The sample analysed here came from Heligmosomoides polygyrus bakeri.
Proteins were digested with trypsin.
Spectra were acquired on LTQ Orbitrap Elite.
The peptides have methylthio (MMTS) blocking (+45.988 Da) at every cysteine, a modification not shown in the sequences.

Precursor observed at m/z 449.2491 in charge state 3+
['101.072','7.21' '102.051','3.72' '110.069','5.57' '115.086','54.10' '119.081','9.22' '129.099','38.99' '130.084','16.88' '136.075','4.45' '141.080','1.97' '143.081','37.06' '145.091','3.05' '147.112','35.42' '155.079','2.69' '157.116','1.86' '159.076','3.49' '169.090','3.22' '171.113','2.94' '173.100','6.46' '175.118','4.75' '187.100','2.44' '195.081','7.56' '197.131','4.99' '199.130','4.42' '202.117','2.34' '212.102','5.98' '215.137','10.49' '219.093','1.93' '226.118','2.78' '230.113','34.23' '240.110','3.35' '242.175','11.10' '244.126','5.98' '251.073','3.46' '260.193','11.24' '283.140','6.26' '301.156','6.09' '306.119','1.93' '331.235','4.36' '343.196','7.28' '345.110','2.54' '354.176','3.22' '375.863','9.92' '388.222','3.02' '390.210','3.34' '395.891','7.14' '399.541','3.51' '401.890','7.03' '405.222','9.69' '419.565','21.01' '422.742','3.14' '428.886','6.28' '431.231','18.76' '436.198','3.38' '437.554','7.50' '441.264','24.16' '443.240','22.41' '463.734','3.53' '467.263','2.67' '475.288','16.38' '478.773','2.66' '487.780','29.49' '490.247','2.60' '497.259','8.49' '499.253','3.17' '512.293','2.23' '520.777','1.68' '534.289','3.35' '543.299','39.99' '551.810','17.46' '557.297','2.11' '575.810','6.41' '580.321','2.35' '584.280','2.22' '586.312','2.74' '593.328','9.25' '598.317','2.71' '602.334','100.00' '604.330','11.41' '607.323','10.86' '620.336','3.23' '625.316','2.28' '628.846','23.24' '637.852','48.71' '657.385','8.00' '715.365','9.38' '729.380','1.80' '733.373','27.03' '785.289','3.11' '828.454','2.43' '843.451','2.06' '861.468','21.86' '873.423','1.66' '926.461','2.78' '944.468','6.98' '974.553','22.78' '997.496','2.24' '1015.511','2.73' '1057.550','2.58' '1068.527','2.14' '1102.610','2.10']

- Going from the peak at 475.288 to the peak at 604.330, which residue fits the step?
  The gap amounts to 129.042; the matching residue is glutamate (E) at residue mass 129.043.

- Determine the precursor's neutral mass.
  Mass (neutral) 1344.725 Da, computed as (m/z − 1.00728) × 3.

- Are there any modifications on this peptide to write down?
  No modification to report.

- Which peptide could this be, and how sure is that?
  AATQLKEEGSAIK (prob. 0.99)

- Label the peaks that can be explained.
  y11^2 = 602.334, a2 = 115.086, y12^2 = 637.852, y10-NH3^2 = 543.299, b2 = 143.081, y1 = 147.112, internal TQ = 230.113, y9^2 = 487.780, y7 = 733.373, y12-H2O^2 = 628.846, y9 = 974.553, y8 = 861.468, y10^2 = 551.810, y5 = 475.288, y6 = 604.330, y7-H2O = 715.365, y11-H2O^2 = 593.328, internal TQL = 343.196, immonium Q = 101.072, y11^3 = 401.890, internal TQ-H2O = 212.102, y3 = 331.235, internal SA = 159.076, b4-H2O = 354.176, b10-H2O^2 = 499.253, b3-H2O = 226.118, b10 = 1015.511, b5-H2O = 467.263, y9-H2O^2 = 478.773, internal TQ-CO = 202.117, b10-H2O = 997.496, b11-H2O = 1068.527, y10 = 1102.610, y8-H2O = 843.451